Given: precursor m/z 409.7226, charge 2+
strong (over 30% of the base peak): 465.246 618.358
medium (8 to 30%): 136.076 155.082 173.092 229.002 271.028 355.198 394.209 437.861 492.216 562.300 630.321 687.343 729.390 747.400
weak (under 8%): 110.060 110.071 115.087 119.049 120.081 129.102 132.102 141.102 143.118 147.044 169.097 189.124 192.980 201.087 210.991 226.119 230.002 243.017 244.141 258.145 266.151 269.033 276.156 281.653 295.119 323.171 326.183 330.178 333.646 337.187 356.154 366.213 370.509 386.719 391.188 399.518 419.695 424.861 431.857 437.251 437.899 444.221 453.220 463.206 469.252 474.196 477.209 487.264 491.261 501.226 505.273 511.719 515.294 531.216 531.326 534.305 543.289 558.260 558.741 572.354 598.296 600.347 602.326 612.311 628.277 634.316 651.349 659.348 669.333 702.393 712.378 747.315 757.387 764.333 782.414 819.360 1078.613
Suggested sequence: AESRVSGI
Assignment confidence: secure
Mods: none | Share of listed intensity explained: 44% | Backbone bonds with an ion: 7 of 7 | Protein: Basement membrane-specific heparan sulfate proteoglycan core protein (HSPG2, P98160) | Measured neutral mass: 817.431 Da | Order not fixed by the main ion series: none
Labelled peaks: 132.102 is y1; 173.092 is a2; 189.124 is y2; 201.087 is b2; 244.141 is SR internal; 258.145 is y3-H2O; 276.156 is y3; 444.221 is b4; 515.294 is a5; 531.326 is y5; 543.289 is b5; 600.347 is y6-H2O; 602.326 is a6; 612.311 is b6-H2O; 618.358 is y6; 630.321 is b6; 659.348 is a7; 669.333 is b7-H2O; 687.343 is b7; 729.390 is y7-H2O; 747.400 is y7

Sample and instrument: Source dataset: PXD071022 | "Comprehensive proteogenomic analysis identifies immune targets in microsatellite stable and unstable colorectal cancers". The biological material was derived from Homo sapiens. Keep in mind that nobody digested this sample with a protease before measuring it. Analysis was carried out on Orbitrap Ascend.